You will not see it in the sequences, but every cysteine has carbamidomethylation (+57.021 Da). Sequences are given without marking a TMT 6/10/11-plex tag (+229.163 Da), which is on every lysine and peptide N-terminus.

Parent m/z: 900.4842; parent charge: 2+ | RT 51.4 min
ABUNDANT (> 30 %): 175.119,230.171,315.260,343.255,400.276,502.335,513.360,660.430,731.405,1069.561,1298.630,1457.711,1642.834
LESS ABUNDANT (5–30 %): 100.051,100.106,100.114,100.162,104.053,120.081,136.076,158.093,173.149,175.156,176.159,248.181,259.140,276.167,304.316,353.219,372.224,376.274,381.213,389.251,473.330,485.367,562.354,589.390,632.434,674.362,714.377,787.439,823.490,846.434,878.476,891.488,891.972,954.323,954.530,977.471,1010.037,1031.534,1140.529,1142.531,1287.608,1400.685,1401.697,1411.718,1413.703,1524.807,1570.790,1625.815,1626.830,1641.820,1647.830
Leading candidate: IGLFYMDNDLITR
Match confidence: near certain
PTMs: only the fixed ones; Cleavages seen: 11 of 12; From protein: 26S proteasome non-ATPase regulatory subunit 6 (Psmd6, Q6PCT9); Taxon: Rattus norvegicus; Residues whose order the peaks leave open: N8-D9
Peak identities:
  104.053 Imm-M
  120.081 Imm-F
  136.076 Imm-Y
  158.093 y1-NH3
  175.119 y1
  230.171 whole tag
  259.140 y2-NH3
  276.167 y2
  315.260 a1
  343.255 b1
  372.224 y3-NH3
  389.251 y3
  400.276 b2
  485.367 a3
  502.335 y4
  513.360 b3
  632.434 a4
  660.430 b4
  714.377 y6-NH3
  731.405 y6
  823.490 b5
  846.434 y7
  891.972 precursor-NH3(2+)
  954.530 b6
  977.471 y8
  1069.561 b7
  1140.529 y9
  1287.608 y10
  1298.630 b9
  1400.685 y11
  1401.697 y11 M+1
  1411.718 b10
  1457.711 y12
  1524.807 b11

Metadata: Species sampled: Rattus norvegicus. Conditions of this sample: material: adenohypophysis; multiplexed conditions: negative control and GnRH (gonadorelin) treated. Digestion was done with trypsin. Fragment spectra were generated by HCD and measured on Q Exactive HF.